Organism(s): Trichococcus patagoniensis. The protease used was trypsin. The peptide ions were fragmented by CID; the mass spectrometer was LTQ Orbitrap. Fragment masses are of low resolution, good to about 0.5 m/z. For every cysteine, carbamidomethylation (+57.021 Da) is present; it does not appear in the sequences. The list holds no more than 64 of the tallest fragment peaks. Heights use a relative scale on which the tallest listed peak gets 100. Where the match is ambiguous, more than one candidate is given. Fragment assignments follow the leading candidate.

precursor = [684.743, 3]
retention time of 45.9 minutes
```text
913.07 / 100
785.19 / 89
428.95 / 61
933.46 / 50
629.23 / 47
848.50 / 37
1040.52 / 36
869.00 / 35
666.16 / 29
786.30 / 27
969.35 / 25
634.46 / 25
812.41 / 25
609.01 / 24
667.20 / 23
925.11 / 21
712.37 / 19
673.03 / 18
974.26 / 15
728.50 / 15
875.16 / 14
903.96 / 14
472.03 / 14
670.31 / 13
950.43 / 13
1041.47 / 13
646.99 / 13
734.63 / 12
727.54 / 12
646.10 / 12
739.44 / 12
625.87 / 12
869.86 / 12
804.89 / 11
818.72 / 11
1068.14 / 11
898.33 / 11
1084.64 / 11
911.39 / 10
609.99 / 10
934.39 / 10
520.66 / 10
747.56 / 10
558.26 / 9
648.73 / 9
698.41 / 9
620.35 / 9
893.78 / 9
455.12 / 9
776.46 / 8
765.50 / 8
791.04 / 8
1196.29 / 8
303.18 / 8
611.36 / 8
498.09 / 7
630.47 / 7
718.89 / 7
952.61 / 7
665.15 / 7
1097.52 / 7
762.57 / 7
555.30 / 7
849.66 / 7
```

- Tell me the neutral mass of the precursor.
  The value is 2051.207 Da, the product of (m/z − 1.00728) and 3.

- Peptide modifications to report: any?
  Negative.

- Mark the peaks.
  * 303.18 = y(3)
* 455.12 = b(4)-NH3
* 472.03 = b(4)
* 558.26 = y(6)
* 609.01 = y(18)³⁺
* 629.23 = y(7)
* 634.46 = b(11)²⁺
* 670.31 = y(14)²⁺
* 712.37 = b(13)²⁺
* 728.50 = y(8)
* 734.63 = y(15)²⁺
* 785.19 = y(9)
* 786.30 = y(9) M+1
* 791.04 = y(16)²⁺
* 818.72 = b(16)²⁺
* 848.50 = y(17)²⁺
* 898.33 = y(10)
* 913.07 = y(18)²⁺
* 925.11 = b(18)²⁺
* 969.35 = y(11) or y(19)²⁺

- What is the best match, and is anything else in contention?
  NIEDIKKLEALGVAAAIVGK, probability 99%